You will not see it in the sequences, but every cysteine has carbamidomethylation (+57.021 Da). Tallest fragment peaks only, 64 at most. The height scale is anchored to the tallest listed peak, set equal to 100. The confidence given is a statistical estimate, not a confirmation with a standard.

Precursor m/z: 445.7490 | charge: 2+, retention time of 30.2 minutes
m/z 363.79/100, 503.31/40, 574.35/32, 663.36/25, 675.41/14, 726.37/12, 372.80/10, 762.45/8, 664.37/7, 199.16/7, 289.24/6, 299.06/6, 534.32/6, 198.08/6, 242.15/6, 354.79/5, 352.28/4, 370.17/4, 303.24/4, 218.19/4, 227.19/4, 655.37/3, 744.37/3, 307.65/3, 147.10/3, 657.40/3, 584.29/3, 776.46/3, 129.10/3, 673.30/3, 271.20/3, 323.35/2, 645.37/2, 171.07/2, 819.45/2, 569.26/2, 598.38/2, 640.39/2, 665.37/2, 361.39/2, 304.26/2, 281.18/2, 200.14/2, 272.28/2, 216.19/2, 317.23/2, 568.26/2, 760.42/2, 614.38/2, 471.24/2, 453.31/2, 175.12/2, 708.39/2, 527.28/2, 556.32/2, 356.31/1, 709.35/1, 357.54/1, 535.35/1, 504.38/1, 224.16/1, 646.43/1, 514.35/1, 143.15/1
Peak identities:
y1	147.10
y2	218.19
y5	503.31
y6	574.35
y7	675.41
y8	762.45
y9	819.45
b8	673.30
b9	744.37
y3-18	271.20
y7-18	657.40
y8-18^2	372.80
b3-18	198.08
b4-18	299.06
b5-18	370.17
b7-18	584.29
b8-18	655.37
b9-18	726.37
a8	645.37
y5 iso1	504.38
Best match: AGSTATLAAK (99%)
Mods: none | Monoisotopic mass: 889.4869 Da | Precursor mass error: -3.9 ppm | Explained intensity: 41% | Bonds covered: 7 of 9 | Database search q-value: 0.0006 | Residues the ladder does not order: T6-A8

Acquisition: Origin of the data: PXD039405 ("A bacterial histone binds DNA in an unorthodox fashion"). Experimental condition: organism: Bdellovibrio bacteriovorus; material: cells; extract: sucrose gradient top fraction (soluble cytosolic proteins); method: LTQ Orbitrap Velos, CID, 120 min stepped gradient. Peptides were generated by digestion with trypsin. Ions fragmented via CID. MS2 resolution: low (0.5 m/z tolerance).